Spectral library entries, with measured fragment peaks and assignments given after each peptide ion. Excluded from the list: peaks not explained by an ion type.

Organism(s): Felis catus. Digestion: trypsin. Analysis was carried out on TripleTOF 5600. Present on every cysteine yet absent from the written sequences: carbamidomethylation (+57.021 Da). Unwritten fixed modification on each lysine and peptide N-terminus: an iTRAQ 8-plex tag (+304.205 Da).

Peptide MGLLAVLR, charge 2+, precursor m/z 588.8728
```
1176.7394 : 100% = precursor
889.5398 : 7% = b6
790.4899 : 9% = b5
741.4879 : 21% = y7
719.4431 : 6% = b4
606.3495 : 8% = b3
571.3957 : 5% = y5
493.2706 : 6% = b2
458.3004 : 3% = y4
436.2444 : 9% = b1
408.2559 : 5% = a1
271.1746 : 7% = y2-17
175.1194 : 21% = y1
```
Probability correct: 99%

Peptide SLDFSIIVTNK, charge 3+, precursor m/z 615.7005
```
1080.6436 : 21% = b7
967.5320 : 41% = b6
949.5233 : 34% = b6-18
878.5626 : 17% = y5
854.4646 : 85% = b5
836.4457 : 20% = b5-18
767.4197 : 30% = b4
765.4637 : 18% = y4
739.4290 : 16% = a4
666.3990 : 61% = y3
620.3629 : 46% = b3
565.3644 : 55% = y2
505.3262 : 80% = b2
487.3217 : 25% = b2-18
451.3190 : 100% = y1
392.2423 : 34% = b1
```
Probability correct: 99%

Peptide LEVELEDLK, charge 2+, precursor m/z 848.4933
```
1278.6936 : 24% = y8
1245.6699 : 16% = b8
1149.6776 : 19% = y7
1132.6271 : 51% = y7-17
1132.5858 : 36% = b7
1017.5766 : 15% = b6
921.5667 : 16% = y5
888.5216 : 20% = b5
808.4625 : 16% = y4
775.4429 : 59% = b4
679.4370 : 14% = y3
646.3978 : 39% = b3
564.3968 : 52% = y2
547.3600 : 19% = y2-17
547.3378 : 60% = b2
451.3107 : 41% = y1
418.2906 : 100% = b1
305.2091 : 32% = tag ion
```
Probability correct: 90%

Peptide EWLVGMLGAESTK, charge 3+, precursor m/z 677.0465
```
1020.5397 : 8% = b6
896.5018 : 14% = y6
889.5180 : 10% = b5
832.5005 : 13% = b4
733.4305 : 28% = b3
705.4141 : 10% = y11^2
639.3893 : 11% = y3
620.3342 : 29% = b2
592.3339 : 9% = a2
451.3125 : 100% = y1
434.2542 : 32% = b1
305.2122 : 22% = tag ion
159.0910 : 12% = immonium W
104.0520 : 11% = immonium M
```
Probability correct: 99%

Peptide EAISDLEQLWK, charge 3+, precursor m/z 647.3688
```
1190.6063 : 8% = b8
1062.5570 : 12% = b7
933.5193 : 15% = b6
861.5054 : 4% = y4-17
820.4330 : 100% = b5
802.4177 : 5% = b5-18
750.4710 : 10% = y3
705.4056 : 7% = b4
687.3968 : 3% = b4-18
637.3963 : 58% = y2
618.3732 : 36% = b3
590.3801 : 7% = a3
505.2900 : 62% = b2
487.2790 : 3% = b2-18
477.2934 : 7% = a2
451.3160 : 55% = y1
434.2542 : 39% = b1
406.2588 : 3% = a1
371.1933 : 2% = internal LEQ
310.6879 : 3% = y2-17^2
258.1096 : 3% = internal EQ
243.1336 : 5% = internal LE
240.0982 : 8% = internal EQ-18
229.1187 : 4% = internal DL
203.0661 : 3% = internal SD
201.1230 : 5% = internal IS
159.0921 : 24% = immonium W
102.0559 : 4% = immonium E
101.0720 : 3% = immonium Q
```
Probability correct: 99%